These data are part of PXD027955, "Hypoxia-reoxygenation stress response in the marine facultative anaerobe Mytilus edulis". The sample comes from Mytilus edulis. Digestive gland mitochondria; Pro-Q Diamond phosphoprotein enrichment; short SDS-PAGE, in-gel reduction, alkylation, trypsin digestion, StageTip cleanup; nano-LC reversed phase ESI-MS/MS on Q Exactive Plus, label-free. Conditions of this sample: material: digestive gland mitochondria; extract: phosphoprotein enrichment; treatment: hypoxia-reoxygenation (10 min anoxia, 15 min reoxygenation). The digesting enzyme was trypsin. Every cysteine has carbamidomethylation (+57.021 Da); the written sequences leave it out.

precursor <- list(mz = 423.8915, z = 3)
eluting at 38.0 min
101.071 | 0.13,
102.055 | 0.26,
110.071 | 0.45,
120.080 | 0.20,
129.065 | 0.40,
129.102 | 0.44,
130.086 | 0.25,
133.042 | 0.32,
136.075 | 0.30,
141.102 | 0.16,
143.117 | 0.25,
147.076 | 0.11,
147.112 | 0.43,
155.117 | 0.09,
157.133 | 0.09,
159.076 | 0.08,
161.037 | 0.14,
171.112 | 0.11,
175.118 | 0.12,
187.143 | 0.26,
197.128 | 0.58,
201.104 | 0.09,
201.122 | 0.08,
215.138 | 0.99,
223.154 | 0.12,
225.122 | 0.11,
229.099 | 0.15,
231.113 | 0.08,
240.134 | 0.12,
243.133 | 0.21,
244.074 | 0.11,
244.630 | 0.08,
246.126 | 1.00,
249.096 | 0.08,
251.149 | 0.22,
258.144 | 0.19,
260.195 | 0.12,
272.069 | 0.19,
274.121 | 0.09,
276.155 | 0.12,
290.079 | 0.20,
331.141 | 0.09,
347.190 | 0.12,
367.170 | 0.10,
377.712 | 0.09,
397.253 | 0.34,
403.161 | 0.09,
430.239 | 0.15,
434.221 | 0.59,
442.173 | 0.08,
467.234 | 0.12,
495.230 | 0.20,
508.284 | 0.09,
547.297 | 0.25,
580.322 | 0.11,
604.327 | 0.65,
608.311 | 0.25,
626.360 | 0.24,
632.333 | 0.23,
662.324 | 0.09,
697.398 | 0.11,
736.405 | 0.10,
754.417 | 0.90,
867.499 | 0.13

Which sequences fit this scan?
- LECIGATQHLK	99%

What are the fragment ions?
m/z 215.138: a2
m/z 754.417: y7
m/z 110.071: H immonium
m/z 129.102: y1-H2O
m/z 147.112: y1
m/z 397.253: y3
m/z 133.042: C(cam) immonium
m/z 102.055: E immonium
m/z 130.086: y1-NH3
m/z 626.360: y5
m/z 243.133: b2
m/z 867.499: y8
m/z 101.071: Q immonium
m/z 260.195: y2
m/z 697.398: y6
m/z 225.122: b2-H2O
m/z 367.170: internal TQH
m/z 736.405: y7-H2O
m/z 508.284: y4-NH3
m/z 403.161: b3
m/z 377.712: y7++
m/z 331.141: internal CIG

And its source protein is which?
ABCA5 (MEDL_57467, A0A8S3UP62), residues 1505 to 1515; it is shared, with other genes numbering 1.

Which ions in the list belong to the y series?
y1, y2, y3, y5, y6, y7 and y8.